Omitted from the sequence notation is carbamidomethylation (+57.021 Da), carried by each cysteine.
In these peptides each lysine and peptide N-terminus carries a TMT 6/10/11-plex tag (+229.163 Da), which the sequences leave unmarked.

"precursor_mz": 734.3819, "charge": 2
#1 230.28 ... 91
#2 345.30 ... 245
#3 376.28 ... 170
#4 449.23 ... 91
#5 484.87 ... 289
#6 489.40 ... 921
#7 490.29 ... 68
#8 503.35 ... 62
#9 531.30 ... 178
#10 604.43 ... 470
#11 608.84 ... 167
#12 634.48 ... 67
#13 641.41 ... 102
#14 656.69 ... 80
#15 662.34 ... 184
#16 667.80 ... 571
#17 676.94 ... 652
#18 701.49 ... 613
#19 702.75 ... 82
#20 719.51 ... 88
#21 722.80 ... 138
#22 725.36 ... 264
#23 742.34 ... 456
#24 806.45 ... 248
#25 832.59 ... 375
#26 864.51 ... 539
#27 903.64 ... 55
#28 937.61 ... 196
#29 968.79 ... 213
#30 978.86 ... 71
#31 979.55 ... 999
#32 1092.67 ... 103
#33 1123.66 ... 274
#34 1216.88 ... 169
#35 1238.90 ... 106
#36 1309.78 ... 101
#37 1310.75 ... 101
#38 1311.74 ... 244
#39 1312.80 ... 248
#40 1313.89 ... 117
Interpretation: DWMSDDLK, very high
Monoisotopic mass: 1466.7481 Da; Share of listed intensity explained: 50%; Bond coverage: 7 of 7; Protein: 6-phosphogluconate dehydrogenase, decarboxylating (PAPYR_3116, A0ABQ8UR16); Residues: 564-571; Taxon: Paratrimastix pyriformis
Fragment matches:
- b(1), 345.30
- y(1), 376.28
- y(2), 489.40
- y(2) isotope, 490.29
- a(2), 503.35
- b(2), 531.30
- y(3), 604.43
- a(3), 634.48
- b(3), 662.34
- y(4), 719.51
- prec-18^2+, 725.36
- y(5), 806.45
- b(5), 864.51
- y(6), 937.61
- b(6), 979.55
- b(7), 1092.67
- y(7), 1123.66

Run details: The sample material stems from Paratrimastix pyriformis. Recorded for this sample: material: cells; tmt channels: differential centrifugation subcellular fractions (LOPIT). Digest: trypsin. Instrument = Orbitrap Fusion; fragmentation = CID. Low-resolution MS/MS; allow 0.5 m/z on fragment masses.